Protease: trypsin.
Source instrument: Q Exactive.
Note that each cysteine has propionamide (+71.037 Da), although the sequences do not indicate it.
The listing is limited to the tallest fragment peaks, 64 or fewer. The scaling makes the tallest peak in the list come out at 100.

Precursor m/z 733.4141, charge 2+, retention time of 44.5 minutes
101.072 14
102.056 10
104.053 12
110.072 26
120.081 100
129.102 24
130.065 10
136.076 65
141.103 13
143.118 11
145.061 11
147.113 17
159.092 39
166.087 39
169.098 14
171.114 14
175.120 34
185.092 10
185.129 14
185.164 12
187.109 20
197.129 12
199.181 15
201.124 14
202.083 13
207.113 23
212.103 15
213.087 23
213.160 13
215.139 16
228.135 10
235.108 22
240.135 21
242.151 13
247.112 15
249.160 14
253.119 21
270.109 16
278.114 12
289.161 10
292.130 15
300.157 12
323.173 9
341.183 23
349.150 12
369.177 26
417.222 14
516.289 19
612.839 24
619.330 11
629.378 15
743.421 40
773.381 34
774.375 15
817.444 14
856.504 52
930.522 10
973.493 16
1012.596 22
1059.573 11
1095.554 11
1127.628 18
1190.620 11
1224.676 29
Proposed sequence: AGLPDGVINLVQGGR
Est. probability: 50%
Next best: AGIPDGVLNLVQGGR (50%)
These differ only by I and L, which have the same mass.
Annotation for the leading candidate: 101.072: a2+ | 175.120: y1+ | 242.151: b3+ | 270.109: int. PDG | 289.161: y3+ | 369.177: int. PDGV | 417.222: y4+ | 516.289: y5+ | 612.839: y12++ | 629.378: y6+ | 743.421: y7+ | 856.504: y8+ | 1012.596: y10+ | 1127.628: y11+ | 1224.676: y12+